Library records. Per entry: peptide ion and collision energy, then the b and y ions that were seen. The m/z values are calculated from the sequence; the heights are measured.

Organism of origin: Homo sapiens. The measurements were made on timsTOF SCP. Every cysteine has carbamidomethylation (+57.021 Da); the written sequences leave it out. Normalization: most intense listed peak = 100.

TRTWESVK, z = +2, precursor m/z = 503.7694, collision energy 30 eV
<peaks>
[258.156:69] = b2
[333.213:38] = y3
[359.204:65] = b3
[545.283:82] = b4
[674.326:82] = b5
[749.383:69] = y6
[761.358:100] = b6
[860.426:56] = b7
</peaks>

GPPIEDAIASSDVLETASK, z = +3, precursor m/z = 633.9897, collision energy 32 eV
<peaks>
[365.218:100] = b4
[406.230:97] = y4
[494.261:36] = b5
[535.272:64] = y5
[609.288:57] = b6
[648.356:79] = y6
[680.325:55] = b7
[747.425:48] = y7
[793.409:63] = b8
[862.452:55] = y8
[949.484:36] = y9
[1036.516:44] = y10
[1107.553:38] = y11
</peaks>

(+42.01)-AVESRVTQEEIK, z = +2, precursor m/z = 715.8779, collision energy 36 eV
<peaks>
[389.239:47] = y3
[518.282:8] = y4
[585.299:58] = b5
[646.341:100] = y5
[684.367:61] = b6
[785.415:45] = b7
[913.474:53] = b8
[1042.516:32] = b9
[1171.559:28] = b10
</peaks>

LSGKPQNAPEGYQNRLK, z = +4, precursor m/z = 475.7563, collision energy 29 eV
<peaks>
[439.746:47] = y7(2+)
[483.293:6] = b5
[504.267:51] = y8(2+)
[530.341:59] = y4
[552.793:100] = y9(2+)
[658.399:47] = y5
[757.889:69] = y13(2+)
[821.463:54] = y6
[878.484:28] = y7
[1007.527:53] = y8
[1104.580:16] = y9
</peaks>

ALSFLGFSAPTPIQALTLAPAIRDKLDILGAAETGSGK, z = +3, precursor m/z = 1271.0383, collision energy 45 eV
<peaks>
[449.235:48] = y5
[532.313:71] = b5
[589.334:48] = b6
[777.374:62] = y9
[823.435:20] = b8
[894.472:60] = b9
[992.047:100] = y20(2+)
[1092.572:34] = b11
[1640.401:39] = y33(2+)
</peaks>